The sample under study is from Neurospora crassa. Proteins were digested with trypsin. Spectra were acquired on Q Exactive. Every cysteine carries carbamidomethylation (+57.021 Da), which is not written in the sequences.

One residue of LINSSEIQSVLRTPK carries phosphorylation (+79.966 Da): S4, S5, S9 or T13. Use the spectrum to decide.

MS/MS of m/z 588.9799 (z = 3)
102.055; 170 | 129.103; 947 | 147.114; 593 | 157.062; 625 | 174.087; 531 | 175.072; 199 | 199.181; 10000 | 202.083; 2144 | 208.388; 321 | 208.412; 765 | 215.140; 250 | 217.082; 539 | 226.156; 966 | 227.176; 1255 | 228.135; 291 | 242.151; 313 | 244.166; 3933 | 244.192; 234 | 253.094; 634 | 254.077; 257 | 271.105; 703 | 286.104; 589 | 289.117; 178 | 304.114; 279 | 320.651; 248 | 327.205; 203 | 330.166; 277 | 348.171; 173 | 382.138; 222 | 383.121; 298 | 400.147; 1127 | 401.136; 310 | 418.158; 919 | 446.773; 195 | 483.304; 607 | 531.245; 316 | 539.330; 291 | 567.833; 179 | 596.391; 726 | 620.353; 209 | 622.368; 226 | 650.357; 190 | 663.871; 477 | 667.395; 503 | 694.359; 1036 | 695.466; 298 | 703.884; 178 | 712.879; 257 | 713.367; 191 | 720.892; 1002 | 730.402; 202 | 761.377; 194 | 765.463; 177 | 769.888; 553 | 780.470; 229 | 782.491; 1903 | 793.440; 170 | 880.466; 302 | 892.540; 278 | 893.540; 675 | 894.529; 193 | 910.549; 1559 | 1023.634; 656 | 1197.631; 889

Supporting ion data: y(5) at 694.359 and y(6) at 793.440. Fit: T13, not S9. Ion(s) y(5) at 694.359, y(6) at 793.440 and y(7) at 880.466: match for T13, no match for S5. Compatible with y(5) at 694.359, y(6) at 793.440 and y(7) at 880.466: T13. Not compatible: S4. The modification is located at T13, i.e. LINSSEIQSVLRT[Phospho]PK.

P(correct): 0.99
Fragment annotation: a(2) (199.181), y(2) (244.166), int. NS (202.083), y(7)-H3PO4 (782.491), y(8)-H3PO4 (910.549), b(2) (227.176), y(5) (694.359), y(13)-H3PO4++ (720.892), y(2)-H2O (226.156), y(1)-H2O (129.103), int. NSSE (418.158), y(5)-H3PO4 (596.391), int. NSS-H2O (271.105), y(9)-H3PO4 (1023.634), int. SS-H2O (157.062), y(4)-H3PO4 (483.304), y(1) (147.114), int. SSE-H2O (286.104), y(13)++ (769.888), int. SE (217.082), int. NS-CO (174.087), y(12)-H3PO4++ (663.871), y(4)-H3PO4++ (242.151), y(7) (880.466), y(6)-H3PO4 (695.466), int. IN (228.135), int. SSE (304.114), int. SEI (330.166), y(11)-H3PO4++ (620.353), y(3)-H3PO4 (327.205), int. SS (175.072), b(13)++ (761.377), int. NSS (289.117), y(6) (793.440), imm E (102.055)